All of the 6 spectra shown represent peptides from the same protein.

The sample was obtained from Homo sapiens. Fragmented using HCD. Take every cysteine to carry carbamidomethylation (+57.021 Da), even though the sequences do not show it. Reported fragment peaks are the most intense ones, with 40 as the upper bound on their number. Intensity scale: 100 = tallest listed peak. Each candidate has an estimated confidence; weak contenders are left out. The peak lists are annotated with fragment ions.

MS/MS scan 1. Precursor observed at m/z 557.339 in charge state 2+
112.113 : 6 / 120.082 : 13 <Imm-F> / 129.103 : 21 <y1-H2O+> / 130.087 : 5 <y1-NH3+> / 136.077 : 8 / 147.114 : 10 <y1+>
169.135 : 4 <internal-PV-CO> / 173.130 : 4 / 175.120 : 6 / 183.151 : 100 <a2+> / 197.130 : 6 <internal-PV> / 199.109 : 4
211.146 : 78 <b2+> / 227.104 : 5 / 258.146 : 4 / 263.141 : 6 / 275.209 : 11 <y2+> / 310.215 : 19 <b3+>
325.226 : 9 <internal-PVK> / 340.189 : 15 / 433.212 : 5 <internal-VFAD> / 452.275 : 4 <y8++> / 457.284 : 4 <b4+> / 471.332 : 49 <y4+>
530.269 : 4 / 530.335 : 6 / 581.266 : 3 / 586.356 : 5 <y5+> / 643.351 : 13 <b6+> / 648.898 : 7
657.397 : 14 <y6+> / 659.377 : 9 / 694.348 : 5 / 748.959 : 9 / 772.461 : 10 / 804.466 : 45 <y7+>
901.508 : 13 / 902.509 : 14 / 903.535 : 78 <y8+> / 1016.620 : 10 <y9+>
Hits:
1. PIVFADPVKK (confidence 99%)

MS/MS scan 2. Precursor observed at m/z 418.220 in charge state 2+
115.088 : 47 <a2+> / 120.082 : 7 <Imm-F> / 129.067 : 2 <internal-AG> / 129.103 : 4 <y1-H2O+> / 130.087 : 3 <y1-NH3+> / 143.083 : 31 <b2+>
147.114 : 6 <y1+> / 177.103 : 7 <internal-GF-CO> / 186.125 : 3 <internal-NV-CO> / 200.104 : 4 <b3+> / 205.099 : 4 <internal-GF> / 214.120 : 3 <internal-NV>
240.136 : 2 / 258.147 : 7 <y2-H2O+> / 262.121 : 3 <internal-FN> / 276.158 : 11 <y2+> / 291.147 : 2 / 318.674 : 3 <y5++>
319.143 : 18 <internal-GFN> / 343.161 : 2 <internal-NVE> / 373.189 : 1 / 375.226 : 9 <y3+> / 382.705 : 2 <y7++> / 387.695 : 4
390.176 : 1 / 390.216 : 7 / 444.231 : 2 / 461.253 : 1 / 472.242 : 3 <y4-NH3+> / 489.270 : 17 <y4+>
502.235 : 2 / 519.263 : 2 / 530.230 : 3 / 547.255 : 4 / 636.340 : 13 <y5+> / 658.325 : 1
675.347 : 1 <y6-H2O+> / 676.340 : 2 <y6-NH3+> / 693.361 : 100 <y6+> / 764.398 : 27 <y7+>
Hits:
1. AAGFNVEK (confidence 99%)

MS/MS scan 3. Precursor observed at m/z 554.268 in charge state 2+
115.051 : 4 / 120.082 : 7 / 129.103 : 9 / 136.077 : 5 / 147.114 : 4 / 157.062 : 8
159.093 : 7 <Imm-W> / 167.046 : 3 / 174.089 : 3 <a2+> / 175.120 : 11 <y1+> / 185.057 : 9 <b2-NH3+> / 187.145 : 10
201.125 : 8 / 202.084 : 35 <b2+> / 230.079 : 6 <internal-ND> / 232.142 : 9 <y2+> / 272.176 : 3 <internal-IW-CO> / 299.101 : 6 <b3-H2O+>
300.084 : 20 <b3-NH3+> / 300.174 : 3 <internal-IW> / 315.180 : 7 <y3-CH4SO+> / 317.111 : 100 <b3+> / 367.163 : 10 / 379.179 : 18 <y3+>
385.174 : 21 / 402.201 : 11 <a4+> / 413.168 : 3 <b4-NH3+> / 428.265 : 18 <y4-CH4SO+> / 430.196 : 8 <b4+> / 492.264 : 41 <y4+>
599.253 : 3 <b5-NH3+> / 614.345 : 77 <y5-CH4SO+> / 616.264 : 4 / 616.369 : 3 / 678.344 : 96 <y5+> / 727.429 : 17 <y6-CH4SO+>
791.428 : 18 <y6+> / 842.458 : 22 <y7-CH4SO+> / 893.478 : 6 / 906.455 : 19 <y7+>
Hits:
1. SNDIWIM(ox)GR (confidence 99%)

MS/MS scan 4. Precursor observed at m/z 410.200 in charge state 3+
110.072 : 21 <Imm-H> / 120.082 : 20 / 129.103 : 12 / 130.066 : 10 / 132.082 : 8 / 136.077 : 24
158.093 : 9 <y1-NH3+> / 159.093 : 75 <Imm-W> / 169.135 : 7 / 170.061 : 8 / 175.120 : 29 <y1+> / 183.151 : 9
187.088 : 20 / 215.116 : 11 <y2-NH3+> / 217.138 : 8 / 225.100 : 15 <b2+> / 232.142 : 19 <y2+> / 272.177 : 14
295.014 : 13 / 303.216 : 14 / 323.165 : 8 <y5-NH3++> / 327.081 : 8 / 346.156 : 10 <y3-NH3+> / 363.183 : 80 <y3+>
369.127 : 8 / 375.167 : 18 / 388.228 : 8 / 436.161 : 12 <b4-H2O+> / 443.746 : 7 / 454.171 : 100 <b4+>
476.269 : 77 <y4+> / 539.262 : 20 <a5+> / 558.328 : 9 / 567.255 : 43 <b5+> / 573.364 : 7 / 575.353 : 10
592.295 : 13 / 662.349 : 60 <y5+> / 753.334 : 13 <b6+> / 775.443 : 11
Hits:
1. HSNDIWIMGR (confidence 90%)

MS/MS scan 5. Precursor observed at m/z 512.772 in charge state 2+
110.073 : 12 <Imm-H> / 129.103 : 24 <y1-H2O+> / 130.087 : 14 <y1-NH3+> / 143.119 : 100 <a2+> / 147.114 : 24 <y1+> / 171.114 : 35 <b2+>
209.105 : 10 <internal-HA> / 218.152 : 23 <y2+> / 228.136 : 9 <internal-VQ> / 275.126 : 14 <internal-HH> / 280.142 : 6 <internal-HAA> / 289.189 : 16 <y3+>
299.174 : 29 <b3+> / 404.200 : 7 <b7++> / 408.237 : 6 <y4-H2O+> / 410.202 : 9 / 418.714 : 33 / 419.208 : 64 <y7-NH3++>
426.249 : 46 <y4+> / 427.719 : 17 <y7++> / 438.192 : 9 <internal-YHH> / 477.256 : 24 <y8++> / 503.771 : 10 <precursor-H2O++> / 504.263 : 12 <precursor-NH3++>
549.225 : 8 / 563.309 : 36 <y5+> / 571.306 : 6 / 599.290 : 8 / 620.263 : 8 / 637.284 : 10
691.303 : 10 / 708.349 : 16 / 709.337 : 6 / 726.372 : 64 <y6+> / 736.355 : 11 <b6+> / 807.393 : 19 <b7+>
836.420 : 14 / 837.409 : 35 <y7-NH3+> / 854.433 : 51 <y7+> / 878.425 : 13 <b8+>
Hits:
1. AVQYHHAAK (confidence 99%)

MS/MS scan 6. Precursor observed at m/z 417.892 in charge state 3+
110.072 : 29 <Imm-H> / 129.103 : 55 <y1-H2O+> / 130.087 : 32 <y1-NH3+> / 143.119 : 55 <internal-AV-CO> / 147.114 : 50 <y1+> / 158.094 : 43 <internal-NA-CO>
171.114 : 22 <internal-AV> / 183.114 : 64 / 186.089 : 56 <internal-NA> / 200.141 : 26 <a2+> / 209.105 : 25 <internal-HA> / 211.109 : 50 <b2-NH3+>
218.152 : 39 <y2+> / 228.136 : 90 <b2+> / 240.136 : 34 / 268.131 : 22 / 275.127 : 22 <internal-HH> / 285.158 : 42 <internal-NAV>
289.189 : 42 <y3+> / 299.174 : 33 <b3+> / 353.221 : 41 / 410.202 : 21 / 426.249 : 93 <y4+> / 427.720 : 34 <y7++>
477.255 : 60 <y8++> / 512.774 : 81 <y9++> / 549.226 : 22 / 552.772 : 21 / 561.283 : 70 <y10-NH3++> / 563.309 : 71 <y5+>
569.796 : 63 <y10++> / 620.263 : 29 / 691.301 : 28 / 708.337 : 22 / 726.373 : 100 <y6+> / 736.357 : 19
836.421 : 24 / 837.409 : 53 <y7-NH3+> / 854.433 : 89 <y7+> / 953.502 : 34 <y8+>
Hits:
1. LNAVQYHHAAK (confidence 99%)

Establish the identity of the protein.
Purine nucleoside phosphorylase LACC1 (LACC1, Q8IV20).

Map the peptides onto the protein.
LNAVQYHHAAK (28-38), AVQYHHAAK (30-38), AAGFNVEK (235-242), HSNDIWIMGR (250-259), SNDIWIMGR (251-259), PIVFADPVKK (286-295).

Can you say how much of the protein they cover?
covered=39; length=430 residues; coverage=9%